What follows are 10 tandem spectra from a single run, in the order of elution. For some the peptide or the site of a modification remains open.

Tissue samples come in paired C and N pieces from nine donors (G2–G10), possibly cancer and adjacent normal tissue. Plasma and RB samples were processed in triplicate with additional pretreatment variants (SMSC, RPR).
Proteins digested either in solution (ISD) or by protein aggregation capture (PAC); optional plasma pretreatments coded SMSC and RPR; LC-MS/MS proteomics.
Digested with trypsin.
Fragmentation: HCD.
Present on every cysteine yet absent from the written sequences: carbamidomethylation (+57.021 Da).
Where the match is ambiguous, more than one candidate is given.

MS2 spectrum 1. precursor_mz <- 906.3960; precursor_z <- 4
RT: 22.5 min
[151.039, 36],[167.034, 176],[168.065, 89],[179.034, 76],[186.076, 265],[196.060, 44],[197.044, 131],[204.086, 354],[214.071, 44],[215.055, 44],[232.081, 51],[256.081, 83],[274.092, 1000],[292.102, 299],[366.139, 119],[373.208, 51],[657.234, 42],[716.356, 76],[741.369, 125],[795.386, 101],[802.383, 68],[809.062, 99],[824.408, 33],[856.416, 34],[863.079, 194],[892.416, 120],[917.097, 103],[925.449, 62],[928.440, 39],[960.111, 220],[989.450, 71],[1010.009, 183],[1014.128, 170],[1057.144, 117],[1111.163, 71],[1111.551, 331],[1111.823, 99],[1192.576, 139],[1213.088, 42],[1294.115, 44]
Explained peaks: no ion series assigned
Possible sequences: unidentified

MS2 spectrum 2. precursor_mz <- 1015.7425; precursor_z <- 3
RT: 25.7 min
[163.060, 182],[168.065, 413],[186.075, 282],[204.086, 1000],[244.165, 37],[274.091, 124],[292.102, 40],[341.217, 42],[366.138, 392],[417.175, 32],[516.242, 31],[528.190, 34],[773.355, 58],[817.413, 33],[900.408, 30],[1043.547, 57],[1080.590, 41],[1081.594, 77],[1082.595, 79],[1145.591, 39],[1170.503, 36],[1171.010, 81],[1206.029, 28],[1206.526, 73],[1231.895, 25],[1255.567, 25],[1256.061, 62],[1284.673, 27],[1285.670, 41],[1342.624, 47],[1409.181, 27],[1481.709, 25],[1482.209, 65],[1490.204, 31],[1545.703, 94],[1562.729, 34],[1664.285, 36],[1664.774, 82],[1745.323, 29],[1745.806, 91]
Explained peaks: no ion series assigned
Possible sequences: none found

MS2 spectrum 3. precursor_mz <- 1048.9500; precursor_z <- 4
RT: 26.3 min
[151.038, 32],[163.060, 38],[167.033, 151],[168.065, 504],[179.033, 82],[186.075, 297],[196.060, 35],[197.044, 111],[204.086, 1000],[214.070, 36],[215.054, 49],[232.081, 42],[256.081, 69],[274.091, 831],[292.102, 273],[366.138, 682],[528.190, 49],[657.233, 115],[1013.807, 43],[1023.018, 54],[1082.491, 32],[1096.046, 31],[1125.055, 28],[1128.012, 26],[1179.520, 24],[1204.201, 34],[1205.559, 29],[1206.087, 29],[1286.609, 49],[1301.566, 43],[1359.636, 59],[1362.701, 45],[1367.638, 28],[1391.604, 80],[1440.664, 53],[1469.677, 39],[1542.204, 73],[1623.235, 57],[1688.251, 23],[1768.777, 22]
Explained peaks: no ion series assigned
Possible sequences: no peptide assigned

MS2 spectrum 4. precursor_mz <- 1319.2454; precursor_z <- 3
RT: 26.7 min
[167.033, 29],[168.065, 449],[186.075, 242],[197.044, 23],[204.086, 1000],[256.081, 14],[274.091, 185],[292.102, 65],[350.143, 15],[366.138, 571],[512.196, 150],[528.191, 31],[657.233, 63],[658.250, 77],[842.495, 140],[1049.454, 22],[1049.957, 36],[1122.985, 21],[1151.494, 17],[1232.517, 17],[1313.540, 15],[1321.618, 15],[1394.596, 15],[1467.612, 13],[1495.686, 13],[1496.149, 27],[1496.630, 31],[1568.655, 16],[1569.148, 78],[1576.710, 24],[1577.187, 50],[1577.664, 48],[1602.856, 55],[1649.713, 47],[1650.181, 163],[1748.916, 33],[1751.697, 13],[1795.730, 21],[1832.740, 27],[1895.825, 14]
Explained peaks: no ion series assigned
Possible sequences: no reliable match

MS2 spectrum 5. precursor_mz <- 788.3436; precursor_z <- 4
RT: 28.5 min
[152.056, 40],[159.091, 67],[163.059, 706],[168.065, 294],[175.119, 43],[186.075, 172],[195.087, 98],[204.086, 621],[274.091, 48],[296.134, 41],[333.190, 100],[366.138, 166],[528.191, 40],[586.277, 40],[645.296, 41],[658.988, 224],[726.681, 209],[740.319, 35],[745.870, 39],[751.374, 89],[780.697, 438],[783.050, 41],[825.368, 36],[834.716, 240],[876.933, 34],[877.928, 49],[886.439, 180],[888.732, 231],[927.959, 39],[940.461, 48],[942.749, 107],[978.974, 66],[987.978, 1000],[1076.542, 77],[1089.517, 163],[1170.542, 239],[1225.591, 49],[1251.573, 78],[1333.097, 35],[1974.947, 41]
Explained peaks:
immonium W: 159.091
HexNAc-2H2O oxonium: 168.065
HexNAc-H2O oxonium: 186.075
b2: 195.087
HexNAc oxonium: 204.086
b3: 296.134
y2: 333.190
HexHexNAc oxonium: 366.138
Hex2HexNAc oxonium: 528.191
Y1 3+: 658.988
Y2 3+: 726.681
y6: 751.374
Y3 3+: 780.697
Y4 3+: 834.716
Y0 2+: 886.439
Y5 3+: 888.732
Y1 2+: 987.978
y9: 1076.542
Y2 2+: 1089.517
Y3 2+: 1170.542
b12: 1225.591
Y4 2+: 1251.573
Y1: 1974.947
Possible sequences:
  GHTN[+1378.4757]GTKPLDGFDVWK (90%)
Error: +0.2 ppm
Bonds covered: 6 of 15
Residues the ladder does not order: G1-H2, N4-K7, P8-D10, G11-F12, D13-V14, W15-K16

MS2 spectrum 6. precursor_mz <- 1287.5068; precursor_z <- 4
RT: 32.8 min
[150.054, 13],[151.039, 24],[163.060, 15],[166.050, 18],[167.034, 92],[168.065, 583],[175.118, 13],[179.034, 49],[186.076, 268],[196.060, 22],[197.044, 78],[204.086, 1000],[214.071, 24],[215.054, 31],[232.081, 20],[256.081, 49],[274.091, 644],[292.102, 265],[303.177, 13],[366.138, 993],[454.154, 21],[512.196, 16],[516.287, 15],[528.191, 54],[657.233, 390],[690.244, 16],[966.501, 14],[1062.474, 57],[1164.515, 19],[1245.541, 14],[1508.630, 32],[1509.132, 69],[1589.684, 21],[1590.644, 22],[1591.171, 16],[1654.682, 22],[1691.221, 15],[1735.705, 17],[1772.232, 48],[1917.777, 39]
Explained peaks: no ion series assigned
Possible sequences: no peptide assigned

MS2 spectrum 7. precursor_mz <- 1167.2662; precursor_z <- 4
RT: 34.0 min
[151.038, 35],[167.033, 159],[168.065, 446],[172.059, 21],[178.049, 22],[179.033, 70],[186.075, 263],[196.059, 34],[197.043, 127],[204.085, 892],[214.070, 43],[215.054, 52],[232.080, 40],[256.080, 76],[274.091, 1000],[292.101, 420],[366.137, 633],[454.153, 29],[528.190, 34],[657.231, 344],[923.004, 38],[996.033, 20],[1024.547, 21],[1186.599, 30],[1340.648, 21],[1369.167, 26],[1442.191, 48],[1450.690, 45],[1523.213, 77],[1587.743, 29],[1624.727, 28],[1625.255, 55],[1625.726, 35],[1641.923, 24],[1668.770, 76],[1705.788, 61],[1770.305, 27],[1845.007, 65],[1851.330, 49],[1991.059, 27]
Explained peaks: no ion series assigned
Possible sequences: unknown

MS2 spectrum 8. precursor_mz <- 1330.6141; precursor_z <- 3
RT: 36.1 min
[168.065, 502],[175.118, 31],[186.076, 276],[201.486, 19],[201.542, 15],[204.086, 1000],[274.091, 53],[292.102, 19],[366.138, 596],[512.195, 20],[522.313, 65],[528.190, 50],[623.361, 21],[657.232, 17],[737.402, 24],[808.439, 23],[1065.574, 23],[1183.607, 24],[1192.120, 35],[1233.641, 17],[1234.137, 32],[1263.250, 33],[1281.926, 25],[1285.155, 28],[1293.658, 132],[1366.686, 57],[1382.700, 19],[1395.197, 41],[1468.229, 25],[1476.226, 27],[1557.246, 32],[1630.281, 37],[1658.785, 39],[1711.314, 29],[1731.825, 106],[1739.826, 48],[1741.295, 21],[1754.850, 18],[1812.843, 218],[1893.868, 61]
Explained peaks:
HexNAc-2H2O oxonium: 168.065
y1: 175.118
HexNAc-H2O oxonium: 186.076
HexNAc oxonium: 204.086
HexHexNAc oxonium: 366.138
HexHexNAcFuc oxonium: 512.195
y4: 522.313
Hex2HexNAc oxonium: 528.190
y5: 623.361
y6: 737.402
y7: 808.439
y10: 1065.574
Y0 2+: 1192.120
Y1 2+: 1293.658
Y1+Fuc 2+: 1366.686
Y2 2+: 1395.197
Y2+Fuc 2+: 1468.229
Y3 2+: 1476.226
Y4 2+: 1557.246
Possible sequences:
  LGLSFNSISAVDNGSLANTPHLR carrying about 1607 Da of N-glycan of unsettled composition (90%)

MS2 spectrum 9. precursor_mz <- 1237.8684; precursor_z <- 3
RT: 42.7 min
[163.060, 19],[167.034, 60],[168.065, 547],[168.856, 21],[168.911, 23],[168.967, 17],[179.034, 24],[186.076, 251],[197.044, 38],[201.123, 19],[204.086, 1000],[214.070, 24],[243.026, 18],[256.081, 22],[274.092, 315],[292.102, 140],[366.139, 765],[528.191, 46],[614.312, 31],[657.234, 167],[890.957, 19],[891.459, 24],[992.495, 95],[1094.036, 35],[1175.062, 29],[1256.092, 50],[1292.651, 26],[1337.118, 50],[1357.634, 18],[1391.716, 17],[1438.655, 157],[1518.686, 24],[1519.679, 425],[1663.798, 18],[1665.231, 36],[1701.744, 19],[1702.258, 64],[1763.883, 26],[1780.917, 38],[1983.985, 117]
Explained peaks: no ion series assigned
Possible sequences: unassigned

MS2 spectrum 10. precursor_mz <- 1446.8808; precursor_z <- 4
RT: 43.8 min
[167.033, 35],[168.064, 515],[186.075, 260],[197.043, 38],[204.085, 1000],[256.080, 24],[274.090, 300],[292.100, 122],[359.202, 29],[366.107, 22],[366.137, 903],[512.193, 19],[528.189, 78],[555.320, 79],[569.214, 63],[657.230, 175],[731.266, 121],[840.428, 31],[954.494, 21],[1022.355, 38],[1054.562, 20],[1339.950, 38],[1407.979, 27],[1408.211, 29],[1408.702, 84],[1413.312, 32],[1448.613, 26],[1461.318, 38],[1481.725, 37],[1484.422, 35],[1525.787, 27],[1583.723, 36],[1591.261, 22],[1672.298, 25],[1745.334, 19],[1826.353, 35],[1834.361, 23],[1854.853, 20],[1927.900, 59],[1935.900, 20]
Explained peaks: no ion series assigned
Possible sequences: unassigned